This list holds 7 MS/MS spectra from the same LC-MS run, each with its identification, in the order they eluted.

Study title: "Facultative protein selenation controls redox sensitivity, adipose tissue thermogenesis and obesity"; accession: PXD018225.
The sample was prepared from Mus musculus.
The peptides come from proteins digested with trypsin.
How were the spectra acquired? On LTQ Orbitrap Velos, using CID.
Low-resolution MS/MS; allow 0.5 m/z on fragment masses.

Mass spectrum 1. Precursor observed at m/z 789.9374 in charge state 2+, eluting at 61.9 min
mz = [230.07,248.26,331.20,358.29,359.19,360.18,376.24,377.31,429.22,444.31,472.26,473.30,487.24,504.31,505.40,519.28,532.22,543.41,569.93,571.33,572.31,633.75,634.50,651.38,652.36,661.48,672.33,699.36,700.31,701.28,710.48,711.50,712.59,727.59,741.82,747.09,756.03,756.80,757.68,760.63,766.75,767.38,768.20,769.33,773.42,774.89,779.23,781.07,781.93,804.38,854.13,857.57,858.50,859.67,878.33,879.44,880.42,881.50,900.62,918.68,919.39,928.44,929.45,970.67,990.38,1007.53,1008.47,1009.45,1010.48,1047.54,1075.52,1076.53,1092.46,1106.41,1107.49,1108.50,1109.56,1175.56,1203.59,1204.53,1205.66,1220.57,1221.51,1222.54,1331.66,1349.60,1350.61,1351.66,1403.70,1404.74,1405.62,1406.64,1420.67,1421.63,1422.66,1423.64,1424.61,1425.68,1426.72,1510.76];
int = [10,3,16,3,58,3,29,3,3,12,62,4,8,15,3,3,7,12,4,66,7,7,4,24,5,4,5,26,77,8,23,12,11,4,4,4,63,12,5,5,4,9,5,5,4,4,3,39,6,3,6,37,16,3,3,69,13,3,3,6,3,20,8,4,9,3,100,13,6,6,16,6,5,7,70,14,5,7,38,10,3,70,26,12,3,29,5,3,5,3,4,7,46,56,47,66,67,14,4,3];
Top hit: [TMT6plex]-ELVEC[Nethylmaleimide]FQK[TMT6plex] - firm, 99%
Peak labels: 376.24 -> y1+, 504.31 -> y2+, 651.38 -> y3+, 879.44 -> y4+, 1008.47 -> y5+, 1107.49 -> y6+, 1220.57 -> y7+, 359.19 -> b1+, 472.26 -> b2+, 571.33 -> b3+, 700.31 -> b4+, 928.44 -> b5+, 1075.52 -> b6+, 1203.59 -> b7+, 358.29 -> y1-H2O+, 487.24 -> y2-NH3+, 990.38 -> y5-H2O+, 331.20 -> a1+, 444.31 -> a2+, 543.41 -> a3+, 1047.54 -> a6+, 1175.56 -> a7+, 781.07 -> p-H2O++, 360.18 -> b1+ 13C, 377.31 -> y1+ 13C, 473.30 -> b2+ 13C, 505.40 -> y2+ 13C, 572.31 -> b3+ 13C, 652.36 -> y3+ 13C, 701.28 -> b4+ 13C, 880.42 -> y4+ 13C, 929.45 -> b5+ 13C, 1009.45 -> y5+ 13C, 1076.53 -> b6+ 13C, 1108.50 -> y6+ 13C, 1204.53 -> b7+ 13C, 1221.51 -> y7+ 13C

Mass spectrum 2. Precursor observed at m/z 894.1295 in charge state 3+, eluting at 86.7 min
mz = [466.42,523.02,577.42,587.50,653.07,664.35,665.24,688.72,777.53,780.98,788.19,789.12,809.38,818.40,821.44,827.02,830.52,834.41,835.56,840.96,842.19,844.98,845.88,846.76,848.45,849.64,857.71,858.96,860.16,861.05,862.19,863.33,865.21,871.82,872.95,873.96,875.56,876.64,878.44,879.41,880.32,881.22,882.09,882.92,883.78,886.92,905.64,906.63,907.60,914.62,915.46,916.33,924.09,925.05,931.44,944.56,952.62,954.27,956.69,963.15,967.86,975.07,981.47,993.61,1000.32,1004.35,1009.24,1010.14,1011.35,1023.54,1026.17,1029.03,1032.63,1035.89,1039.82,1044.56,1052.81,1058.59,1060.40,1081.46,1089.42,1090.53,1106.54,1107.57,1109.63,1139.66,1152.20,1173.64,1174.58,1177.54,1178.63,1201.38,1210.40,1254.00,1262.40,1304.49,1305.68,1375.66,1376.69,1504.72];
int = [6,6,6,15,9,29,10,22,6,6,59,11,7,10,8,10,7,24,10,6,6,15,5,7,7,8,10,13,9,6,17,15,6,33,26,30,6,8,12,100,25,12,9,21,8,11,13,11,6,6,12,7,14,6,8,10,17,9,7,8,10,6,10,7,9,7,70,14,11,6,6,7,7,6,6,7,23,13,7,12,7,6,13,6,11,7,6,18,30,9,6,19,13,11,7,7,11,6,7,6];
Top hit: [TMT6plex]-QFNAQILEMAQANSAGISDTVSR - good, 90%
Peak labels: 577.42 -> y5+, 664.35 -> y6+, 777.53 -> y7+, 834.41 -> y8+, 1106.54 -> y11+, 1177.54 -> y12+, 1305.68 -> y13+, 1376.69 -> y14+, 875.56 -> y17++, 818.40 -> b5+, 931.44 -> b6+, 1044.56 -> b7+, 1173.64 -> b8+, 1375.66 -> b10+, 788.19 -> b12++, 844.98 -> b13++, 924.09 -> b15++, 952.62 -> b16++, 1009.24 -> b17++, 1052.81 -> b18++, 1210.40 -> b21++, 879.41 -> b14-H2O++, 665.24 -> y6+ 13C, 835.56 -> y8+ 13C, 1107.57 -> y11+ 13C, 1178.63 -> y12+ 13C

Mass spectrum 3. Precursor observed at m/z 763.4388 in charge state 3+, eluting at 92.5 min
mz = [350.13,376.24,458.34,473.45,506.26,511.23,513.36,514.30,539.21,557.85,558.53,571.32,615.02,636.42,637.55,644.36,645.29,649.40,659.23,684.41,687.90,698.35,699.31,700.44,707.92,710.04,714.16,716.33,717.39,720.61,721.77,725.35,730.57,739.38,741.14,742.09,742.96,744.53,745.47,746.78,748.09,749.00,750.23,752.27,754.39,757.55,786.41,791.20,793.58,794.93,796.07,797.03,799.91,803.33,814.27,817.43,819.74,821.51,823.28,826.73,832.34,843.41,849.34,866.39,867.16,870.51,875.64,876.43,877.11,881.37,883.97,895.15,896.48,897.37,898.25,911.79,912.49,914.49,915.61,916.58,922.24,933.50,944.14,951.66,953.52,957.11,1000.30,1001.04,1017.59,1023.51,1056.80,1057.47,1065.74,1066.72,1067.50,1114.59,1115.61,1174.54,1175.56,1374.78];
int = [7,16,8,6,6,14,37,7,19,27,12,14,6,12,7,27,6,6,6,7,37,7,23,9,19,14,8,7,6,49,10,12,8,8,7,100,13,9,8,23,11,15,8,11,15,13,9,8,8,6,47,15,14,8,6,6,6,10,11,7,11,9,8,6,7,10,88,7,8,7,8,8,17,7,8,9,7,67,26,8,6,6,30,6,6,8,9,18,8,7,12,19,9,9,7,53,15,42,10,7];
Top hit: [TMT6plex]-DILQSQPYPFILMHK[TMT6plex] - firm, 99%
Peak labels: 376.24 -> y1+, 513.36 -> y2+, 644.36 -> y3+, 870.51 -> y5+, 1017.59 -> y6+, 1114.59 -> y7+, 557.85 -> y7++, 1374.78 -> y9+, 687.90 -> y9++, 458.34 -> b2+, 571.32 -> b3+, 699.31 -> b4+, 786.41 -> b5+, 914.49 -> b6+, 506.26 -> b7++, 1174.54 -> b8+, 636.42 -> b9++, 710.04 -> b10++, 823.28 -> b12++, 957.11 -> b14++, 739.38 -> y4-H2O+, 896.48 -> b6-H2O+, 514.30 -> y2+ 13C, 645.29 -> y3+ 13C, 700.44 -> b4+ 13C, 915.61 -> b6+ 13C, 1115.61 -> y7+ 13C, 1175.56 -> b8+ 13C

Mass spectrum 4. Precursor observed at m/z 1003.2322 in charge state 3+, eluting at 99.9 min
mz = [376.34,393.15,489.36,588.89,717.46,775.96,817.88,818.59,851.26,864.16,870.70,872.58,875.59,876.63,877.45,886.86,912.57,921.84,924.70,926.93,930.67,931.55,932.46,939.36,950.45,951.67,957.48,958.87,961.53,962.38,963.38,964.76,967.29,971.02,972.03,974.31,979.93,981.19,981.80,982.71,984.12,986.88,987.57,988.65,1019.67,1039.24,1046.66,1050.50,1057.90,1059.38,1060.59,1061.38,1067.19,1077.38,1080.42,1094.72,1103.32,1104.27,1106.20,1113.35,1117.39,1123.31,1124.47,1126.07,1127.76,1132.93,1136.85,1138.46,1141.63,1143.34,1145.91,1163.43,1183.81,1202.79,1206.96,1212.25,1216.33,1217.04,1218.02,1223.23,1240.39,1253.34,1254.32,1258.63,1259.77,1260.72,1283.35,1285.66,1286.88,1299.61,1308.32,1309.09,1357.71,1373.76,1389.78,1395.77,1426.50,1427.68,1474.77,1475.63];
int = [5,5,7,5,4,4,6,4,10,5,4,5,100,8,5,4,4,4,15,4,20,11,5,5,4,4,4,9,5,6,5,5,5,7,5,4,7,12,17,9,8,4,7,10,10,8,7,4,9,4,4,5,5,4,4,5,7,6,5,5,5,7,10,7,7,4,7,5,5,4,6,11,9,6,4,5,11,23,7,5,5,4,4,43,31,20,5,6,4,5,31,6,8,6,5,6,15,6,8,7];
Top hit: [TMT6plex]-YPGGQSK[TMT6plex]PFTIDPDDTILDLK[TMT6plex] - firm, 99%
Peak labels: 376.34 -> y1+, 489.36 -> y2+, 717.46 -> y4+, 1046.66 -> y7+, 1258.63 -> y9+, 1373.76 -> y10+, 1308.32 -> y20++, 393.15 -> b1+, 875.59 -> b12++, 981.80 -> b14++, 1039.24 -> b15++

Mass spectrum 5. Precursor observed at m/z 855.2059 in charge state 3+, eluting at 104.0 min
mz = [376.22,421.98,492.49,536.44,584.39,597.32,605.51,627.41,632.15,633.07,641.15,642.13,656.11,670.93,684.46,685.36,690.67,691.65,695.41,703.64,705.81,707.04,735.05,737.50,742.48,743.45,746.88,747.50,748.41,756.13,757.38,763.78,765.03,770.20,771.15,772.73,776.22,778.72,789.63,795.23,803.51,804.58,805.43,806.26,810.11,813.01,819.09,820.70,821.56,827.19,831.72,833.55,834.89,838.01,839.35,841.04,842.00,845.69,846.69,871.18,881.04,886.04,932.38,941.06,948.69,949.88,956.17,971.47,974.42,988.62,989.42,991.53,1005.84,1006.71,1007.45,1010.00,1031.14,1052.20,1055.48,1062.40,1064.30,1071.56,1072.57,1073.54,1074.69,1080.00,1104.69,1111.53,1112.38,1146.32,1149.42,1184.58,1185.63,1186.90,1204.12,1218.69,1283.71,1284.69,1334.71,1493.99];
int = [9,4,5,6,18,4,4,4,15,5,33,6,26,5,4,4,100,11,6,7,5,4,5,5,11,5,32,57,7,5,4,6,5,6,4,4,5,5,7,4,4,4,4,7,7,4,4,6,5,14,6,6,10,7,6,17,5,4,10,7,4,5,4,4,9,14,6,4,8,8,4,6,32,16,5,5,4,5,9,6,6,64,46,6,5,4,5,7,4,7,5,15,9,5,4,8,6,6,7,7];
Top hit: [TMT6plex]-K[TMT6plex]LGIPVTIVLPEGTSVQVVR - good, 90%
Peak labels: 974.42 -> y9+, 1071.56 -> y10+, 1184.58 -> y11+, 1283.71 -> y12+, 641.15 -> b8++, 690.67 -> b9++, 747.50 -> b10++, 584.39 -> b7++ or y11-NH3++, 1072.57 -> y10+ 13C, 1185.63 -> y11+ 13C, 1284.69 -> y12+ 13C

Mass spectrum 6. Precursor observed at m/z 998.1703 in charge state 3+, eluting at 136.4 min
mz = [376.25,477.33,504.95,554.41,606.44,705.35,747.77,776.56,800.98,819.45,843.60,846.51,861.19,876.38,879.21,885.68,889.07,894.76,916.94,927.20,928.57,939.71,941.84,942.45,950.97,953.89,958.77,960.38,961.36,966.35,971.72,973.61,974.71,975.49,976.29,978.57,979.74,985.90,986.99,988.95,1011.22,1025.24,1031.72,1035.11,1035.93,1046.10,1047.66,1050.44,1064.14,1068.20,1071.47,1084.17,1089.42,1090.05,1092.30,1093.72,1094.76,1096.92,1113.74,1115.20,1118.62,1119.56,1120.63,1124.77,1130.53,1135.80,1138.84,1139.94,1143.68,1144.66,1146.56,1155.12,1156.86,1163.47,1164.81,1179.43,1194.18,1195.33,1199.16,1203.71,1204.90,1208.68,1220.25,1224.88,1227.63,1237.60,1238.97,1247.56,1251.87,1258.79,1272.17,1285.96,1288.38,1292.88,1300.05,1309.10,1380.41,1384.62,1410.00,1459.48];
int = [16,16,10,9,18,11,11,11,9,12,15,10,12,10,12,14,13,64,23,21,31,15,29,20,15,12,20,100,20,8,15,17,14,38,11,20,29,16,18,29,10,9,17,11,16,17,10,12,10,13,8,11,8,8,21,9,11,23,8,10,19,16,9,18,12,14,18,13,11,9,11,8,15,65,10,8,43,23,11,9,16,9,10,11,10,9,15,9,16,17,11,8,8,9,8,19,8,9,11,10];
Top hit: [Acetyl]-ASEVEEQIPVREEFFLC[Nethylmaleimide]GGVETK[TMT6plex] - firm, 99%
Peak labels: 376.25 -> y1+, 477.33 -> y2+, 606.44 -> y3+, 819.45 -> y6+, 1047.66 -> y7+, 928.57 -> b8+, 1124.77 -> b10+, 843.60 -> b14++, 973.61 -> b16++, 1194.18 -> b20++, 1258.79 -> b21++, 705.35 -> y4+ or b12++

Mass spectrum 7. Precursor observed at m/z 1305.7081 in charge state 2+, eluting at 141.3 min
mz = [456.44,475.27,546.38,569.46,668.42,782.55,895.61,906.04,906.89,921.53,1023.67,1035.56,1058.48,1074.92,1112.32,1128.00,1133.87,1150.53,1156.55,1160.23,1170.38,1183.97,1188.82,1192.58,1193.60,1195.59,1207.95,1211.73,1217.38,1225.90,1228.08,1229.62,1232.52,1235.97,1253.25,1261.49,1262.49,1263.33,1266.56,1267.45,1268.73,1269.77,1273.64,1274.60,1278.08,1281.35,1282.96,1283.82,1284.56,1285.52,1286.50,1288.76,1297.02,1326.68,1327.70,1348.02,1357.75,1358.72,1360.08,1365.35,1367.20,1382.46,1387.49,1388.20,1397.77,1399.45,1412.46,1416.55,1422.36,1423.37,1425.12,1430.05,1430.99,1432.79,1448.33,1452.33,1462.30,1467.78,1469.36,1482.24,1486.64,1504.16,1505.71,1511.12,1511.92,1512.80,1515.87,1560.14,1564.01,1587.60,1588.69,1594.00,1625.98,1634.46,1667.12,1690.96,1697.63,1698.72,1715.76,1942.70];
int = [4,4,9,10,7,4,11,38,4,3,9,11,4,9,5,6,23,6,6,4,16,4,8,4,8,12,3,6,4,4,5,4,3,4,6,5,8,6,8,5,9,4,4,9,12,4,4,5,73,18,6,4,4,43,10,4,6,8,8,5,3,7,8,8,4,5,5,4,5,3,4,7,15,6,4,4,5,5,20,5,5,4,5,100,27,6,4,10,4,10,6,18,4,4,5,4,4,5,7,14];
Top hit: [TMT6plex]-LLLVNLQTSDPEYNMVASAFR - good, 90%
Peak labels: 1058.48 -> y9+, 1284.56 -> y11+, 1486.64 -> y13+, 1587.60 -> y14+, 1942.70 -> y17+, 456.44 -> b2+, 569.46 -> b3+, 668.42 -> b4+, 782.55 -> b5+, 895.61 -> b6+, 1023.67 -> b7+, 1211.73 -> b9+, 1326.68 -> b10+, 1170.38 -> y10-NH3+, 1266.56 -> y11-H2O+, 906.04 -> y16-H2O++, 1193.60 -> b9-H2O+, 1267.45 -> y11-H2O+ 13C, 1285.52 -> y11+ 13C, 1327.70 -> b10+ 13C, 1588.69 -> y14+ 13C